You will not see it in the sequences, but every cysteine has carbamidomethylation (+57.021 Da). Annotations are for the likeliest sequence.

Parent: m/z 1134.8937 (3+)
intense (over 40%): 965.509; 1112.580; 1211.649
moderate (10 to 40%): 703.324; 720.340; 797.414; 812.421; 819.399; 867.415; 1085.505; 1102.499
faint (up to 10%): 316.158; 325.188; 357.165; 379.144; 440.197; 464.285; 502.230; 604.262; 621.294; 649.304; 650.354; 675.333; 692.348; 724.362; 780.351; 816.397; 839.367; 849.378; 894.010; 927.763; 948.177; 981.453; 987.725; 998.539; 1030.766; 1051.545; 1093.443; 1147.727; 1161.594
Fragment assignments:
325.188  internal-PAGV
379.144  b3
464.285  y4
502.230  internal-PAFGE
604.262  b6
650.354  y6
675.333  a7
703.324  b7
720.340  internal-PCVTYV
797.414  y7
816.397  b8
965.509  y9
1102.499  b11
1112.580  y10
1211.649  y11
ID: AFCPAGVIDGNPCVTYVEQLVFPAFGEFAVK (good)
Chemical formula: C158H232N36O44S2; Precursor error: +3.8 ppm; Bonds covered: 11 of 30; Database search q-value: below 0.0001; Observed mass: 3401.659 Da

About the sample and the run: Organisms in this study: Homo sapiens and Toxoplasma gondii RH. Sample details: strain: RH AP2XII-1 mAID / AP2XI-2 mAID; material: infected human foreskin fibroblast cells; genotype: AP2XII-1 and AP2XI-2 conditional double knockdown (auxin-inducible degron); treatment: indole-3-acetic acid (AP2 depletion); time: 48 h; medium: DMEM with 10% fetal bovine serum. Enzyme used for proteolysis: trypsin. For these measurements the instrument was Q Exactive HF.